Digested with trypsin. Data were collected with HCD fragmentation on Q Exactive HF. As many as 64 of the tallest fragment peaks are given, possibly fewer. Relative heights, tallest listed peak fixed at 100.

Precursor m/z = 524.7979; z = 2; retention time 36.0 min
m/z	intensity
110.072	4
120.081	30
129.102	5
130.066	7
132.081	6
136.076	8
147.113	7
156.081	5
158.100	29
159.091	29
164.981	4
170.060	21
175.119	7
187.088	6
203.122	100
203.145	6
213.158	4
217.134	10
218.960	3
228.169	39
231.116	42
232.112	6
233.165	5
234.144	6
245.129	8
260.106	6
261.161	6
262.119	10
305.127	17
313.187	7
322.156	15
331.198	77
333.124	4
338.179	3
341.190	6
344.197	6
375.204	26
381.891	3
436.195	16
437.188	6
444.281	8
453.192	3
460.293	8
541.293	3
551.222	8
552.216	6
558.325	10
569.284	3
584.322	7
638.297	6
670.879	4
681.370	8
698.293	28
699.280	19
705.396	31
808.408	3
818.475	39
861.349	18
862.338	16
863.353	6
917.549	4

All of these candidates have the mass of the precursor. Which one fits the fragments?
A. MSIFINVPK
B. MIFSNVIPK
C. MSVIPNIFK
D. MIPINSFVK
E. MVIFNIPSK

E fits best.

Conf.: 99%
Fragment matches: 147.113 = y1, 234.144 = y2, 331.198 = y3, 444.281 = y4, 558.325 = y5, 705.396 = y6, 818.475 = y7, 917.549 = y8, 231.116 = b2, 344.197 = b3, 129.102 = y1-H2O, 313.187 = y3-H2O, 541.293 = y5-NH3, 203.122 = a2, 213.158 = int. VI, 233.165 = int. IF-CO, 261.161 = int. IF, 262.119 = int. FN, 375.204 = int. IFN, 120.081 = Imm-F